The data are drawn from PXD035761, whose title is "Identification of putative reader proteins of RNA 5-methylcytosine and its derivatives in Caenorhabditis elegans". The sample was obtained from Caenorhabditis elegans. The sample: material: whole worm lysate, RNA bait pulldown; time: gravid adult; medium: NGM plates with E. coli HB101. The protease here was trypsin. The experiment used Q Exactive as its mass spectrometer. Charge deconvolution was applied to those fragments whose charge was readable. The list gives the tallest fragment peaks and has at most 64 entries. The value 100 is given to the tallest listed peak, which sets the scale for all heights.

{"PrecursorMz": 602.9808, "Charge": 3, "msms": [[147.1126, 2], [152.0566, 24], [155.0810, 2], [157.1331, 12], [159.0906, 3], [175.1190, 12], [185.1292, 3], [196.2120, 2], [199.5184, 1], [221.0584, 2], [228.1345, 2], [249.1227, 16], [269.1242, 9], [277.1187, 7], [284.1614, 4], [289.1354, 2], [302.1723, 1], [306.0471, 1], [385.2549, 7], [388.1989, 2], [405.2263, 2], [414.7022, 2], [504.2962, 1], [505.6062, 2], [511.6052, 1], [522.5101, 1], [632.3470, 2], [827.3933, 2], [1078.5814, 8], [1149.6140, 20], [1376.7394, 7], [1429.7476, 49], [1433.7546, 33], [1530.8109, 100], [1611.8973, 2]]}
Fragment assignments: 155.0810 (PG internal); 157.1331 (LA-CO internal); 175.1190 (y1); 185.1292 (LA internal); 228.1345 (NL internal); 249.1227 (a2); 269.1242 (PGN internal); 277.1187 (b2); 1078.5814 (y10); 1149.6140 (y11); 1376.7394 (y13); 1433.7546 (y14); 1530.8109 (y15)
What it could be:
* FEPGNLAYVTGGRNVGR	very likely, 90%
Mass error: +1.8 ppm
Share of listed intensity explained: 67%
Backbone bonds with an ion: 6 of 16
Taxon: Caenorhabditis elegans
Neutral mass: 1805.921 Da